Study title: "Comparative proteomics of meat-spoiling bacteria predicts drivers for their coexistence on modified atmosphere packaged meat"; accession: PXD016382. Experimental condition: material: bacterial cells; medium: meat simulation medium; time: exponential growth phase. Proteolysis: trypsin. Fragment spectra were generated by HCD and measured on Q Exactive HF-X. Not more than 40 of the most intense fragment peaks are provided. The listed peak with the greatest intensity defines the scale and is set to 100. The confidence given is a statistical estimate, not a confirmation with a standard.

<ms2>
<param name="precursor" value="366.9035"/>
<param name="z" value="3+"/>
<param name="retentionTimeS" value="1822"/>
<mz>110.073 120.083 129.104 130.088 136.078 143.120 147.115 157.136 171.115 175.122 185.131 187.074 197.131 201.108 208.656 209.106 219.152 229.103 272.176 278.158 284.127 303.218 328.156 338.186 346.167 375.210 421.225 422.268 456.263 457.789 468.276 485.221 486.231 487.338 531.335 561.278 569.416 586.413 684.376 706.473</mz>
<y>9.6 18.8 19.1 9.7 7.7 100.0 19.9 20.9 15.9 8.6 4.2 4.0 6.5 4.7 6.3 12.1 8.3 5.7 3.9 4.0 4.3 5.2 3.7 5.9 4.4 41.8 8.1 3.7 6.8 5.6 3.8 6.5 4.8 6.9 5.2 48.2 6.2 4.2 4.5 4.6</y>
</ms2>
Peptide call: ALAHHPLLVK
Certainty: 0.80
Alternative assignments: something else (confidence 0.20)
Peak assignments: imm. H 110.07 | y1-H2O 129.10 | y1-NH3 130.09 | y1 147.12 | a2 157.14 | b2 185.13 | int AHH 346.17 | y7 2+ 422.27 | y8 2+ 457.79 | y5 569.42 | y6 706.47